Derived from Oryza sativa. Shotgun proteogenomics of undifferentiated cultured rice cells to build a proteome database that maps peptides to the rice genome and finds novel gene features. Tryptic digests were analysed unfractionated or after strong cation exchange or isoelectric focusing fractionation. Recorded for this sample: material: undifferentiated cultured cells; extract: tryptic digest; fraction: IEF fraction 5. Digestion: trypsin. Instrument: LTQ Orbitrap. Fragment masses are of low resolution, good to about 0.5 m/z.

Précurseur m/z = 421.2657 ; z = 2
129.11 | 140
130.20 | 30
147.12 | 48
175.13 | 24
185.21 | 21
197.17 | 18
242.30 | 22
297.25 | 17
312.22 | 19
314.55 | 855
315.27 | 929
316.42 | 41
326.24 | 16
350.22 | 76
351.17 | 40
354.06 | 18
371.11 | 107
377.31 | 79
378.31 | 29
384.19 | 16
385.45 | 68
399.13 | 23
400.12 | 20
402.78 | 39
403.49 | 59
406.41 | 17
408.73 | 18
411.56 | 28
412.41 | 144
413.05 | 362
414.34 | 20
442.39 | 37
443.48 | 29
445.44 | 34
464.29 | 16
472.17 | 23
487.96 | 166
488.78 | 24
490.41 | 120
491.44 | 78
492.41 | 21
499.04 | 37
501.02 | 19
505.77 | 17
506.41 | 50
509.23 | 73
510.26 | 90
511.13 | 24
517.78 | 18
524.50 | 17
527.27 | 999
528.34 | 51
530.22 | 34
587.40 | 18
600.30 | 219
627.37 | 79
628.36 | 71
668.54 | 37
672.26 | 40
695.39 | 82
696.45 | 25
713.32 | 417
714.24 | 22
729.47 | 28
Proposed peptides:
* KLGLDPAK 99%
Molecular formula: C38H68N10O11 | Mass error: +11.8 ppm | Bonds covered: 4 of 7 | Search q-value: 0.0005 | Organism: Oryza sativa | Observed mass: 840.517 Da
Fragment assignments: 129.11 = y(1)-H2O; 147.12 = y(1); 242.30 = b(2); 315.27 = y(3); 413.05 = prec-NH3^2; 509.23 = b(5)-H2O; 510.26 = b(5)-NH3; 511.13 = b(5)-NH3 M+1; 527.27 = b(5); 528.34 = b(5) M+1; 600.30 = y(6); 695.39 = b(7); 713.32 = y(7); 714.24 = y(7) M+1